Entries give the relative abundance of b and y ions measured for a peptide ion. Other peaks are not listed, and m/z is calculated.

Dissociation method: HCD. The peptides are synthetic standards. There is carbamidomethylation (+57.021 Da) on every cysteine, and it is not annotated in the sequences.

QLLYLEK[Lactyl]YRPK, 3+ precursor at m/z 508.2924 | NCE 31
{147.113, 80} y1
{242.150, 10} b2
{244.166, 84} y2
{282.169, 34} y4++
{355.234, 7} b3
{382.227, 37} y5++
{400.267, 45} y3
{446.748, 22} y6++
{503.290, 52} y7++
{563.330, 56} y4
{584.822, 65} y8++
{631.381, 12} b5
{641.364, 25} y9++
{688.882, 4} b10++
{763.446, 100} y5
{892.489, 58} y6
{1005.573, 27} y7
{1168.636, 2} y8

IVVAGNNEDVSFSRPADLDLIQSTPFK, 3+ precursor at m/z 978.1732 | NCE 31
{147.113, 24} y1
{213.160, 100} b2
{294.181, 4} y2
{312.228, 30} b3
{383.265, 2} b4
{391.234, 32} y3
{467.274, 5} y8++
{492.282, 10} y4
{638.843, 1} y11++
{668.373, 8} b7
{707.372, 17} y6
{797.415, 6} b8
{820.456, 1} y7
{844.454, 17} y15++
{886.434, 12} b17++
{933.540, 9} y8
{961.505, 45} y17++
{1011.039, 2} y18++
{1011.511, 16} b10
{1068.552, 24} y19++
{1133.073, 5} y20++
{1161.651, 13} y10
{1190.095, 24} y21++
{1247.116, 4} y22++
{1275.627, 31} y23++
{1311.146, 23} y24++
{1332.643, 3} b13
{1347.715, 3} y12
{1360.680, 24} y25++
{1410.214, 2} y26++
{1444.768, 9} y13
{1656.834, 2} b16
{1687.901, 2} y15

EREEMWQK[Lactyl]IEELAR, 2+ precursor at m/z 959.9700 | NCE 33
{175.119, 100} y1
{286.151, 8} b2
{359.240, 35} y3
{488.283, 23} y4
{544.236, 14} b4
{895.449, 41} y13++
{930.525, 19} y7
{989.415, 12} b7
{1058.584, 18} y8
{1189.531, 15} b8
{1244.663, 30} y9
{1302.615, 16} b9
{1375.704, 22} y10
{1431.657, 14} b10
{1560.700, 16} b11

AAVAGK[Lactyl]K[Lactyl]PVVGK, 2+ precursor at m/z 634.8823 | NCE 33
{143.081, 22} b2
{147.113, 9} y1
{204.134, 50} y2
{242.150, 58} b3
{303.203, 29} y3
{313.187, 9} b4
{370.208, 2} b5
{402.271, 4} y4
{450.282, 10} y7++
{478.792, 13} y8++
{499.324, 100} y5
{514.311, 15} y9++
{563.845, 4} y10++
{570.325, 8} b6
{699.440, 43} y6
{770.441, 7} b7
{899.556, 12} y7
{956.578, 74} y8
{966.562, 3} b9
{1027.615, 69} y9
{1126.683, 8} y10

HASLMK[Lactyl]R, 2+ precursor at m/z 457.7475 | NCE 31
{175.119, 25} y1
{209.103, 90} b2
{296.135, 7} b3
{310.183, 2} y4++
{375.235, 2} y2
{389.218, 1} y6++
{506.276, 9} y3
{540.260, 2} b5
{619.360, 10} y4
{706.392, 100} y5
{740.376, 3} b6
{777.429, 98} y6

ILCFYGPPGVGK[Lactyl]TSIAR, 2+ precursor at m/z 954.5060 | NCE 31
{175.119, 21} y1
{227.175, 24} b2
{246.156, 13} y2
{387.206, 11} b3
{446.272, 7} y4
{452.267, 1} y8++
{529.304, 15} y10++
{547.320, 9} y5
{577.830, 59} y11++
{606.341, 3} y12++
{687.872, 1} y13++
{697.338, 1} b5
{747.436, 5} y6
{754.359, 5} b6
{761.407, 2} y14++
{804.457, 33} y7
{841.422, 1} y15++
{851.412, 3} b7
{903.526, 3} y8
{948.465, 1} b8
{960.547, 8} y9
{1057.600, 27} y10
{1154.653, 85} y11
{1161.576, 1} b11
{1211.674, 100} y12
{1374.738, 37} y13
{1521.806, 12} y14

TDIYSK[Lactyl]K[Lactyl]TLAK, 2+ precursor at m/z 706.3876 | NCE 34
{147.113, 29} y1
{217.082, 71} b2
{218.150, 30} y2
{330.166, 35} b3
{331.234, 15} y3
{432.282, 22} y4
{460.277, 5} y7++
{541.808, 5} y8++
{632.398, 30} y5
{832.514, 29} y6
{919.546, 100} y7
{980.494, 4} b7
{1082.609, 79} y8
{1195.693, 12} y9

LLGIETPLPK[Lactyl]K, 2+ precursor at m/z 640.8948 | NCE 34
{147.113, 32} y1
{227.175, 27} b2
{284.197, 32} b3
{347.229, 9} y2
{397.281, 2} b4
{444.282, 100} y3
{526.324, 2} b5
{557.366, 5} y4
{654.419, 33} y5
{755.466, 20} y6
{884.509, 22} y7
{997.593, 5} y8
{1054.614, 39} y9

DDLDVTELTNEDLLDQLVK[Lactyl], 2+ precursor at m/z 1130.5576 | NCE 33
{231.061, 44} b2
{344.145, 52} b3
{459.172, 100} b4
{558.241, 24} b5
{659.288, 15} b6
{788.331, 9} b7
{1144.610, 11} y9
{1258.652, 27} y10
{1359.700, 55} y11
{1472.784, 27} y12
{1601.827, 21} y13
{1702.875, 23} y14

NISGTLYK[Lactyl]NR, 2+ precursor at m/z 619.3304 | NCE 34
{175.119, 33} y1
{228.134, 3} b2
{289.162, 17} y2
{315.166, 1} b3
{372.188, 4} b4
{383.216, 2} y5++
{473.235, 5} b5
{586.320, 5} b6
{652.341, 99} y4
{765.425, 100} y5
{949.499, 10} b8
{1063.542, 3} b9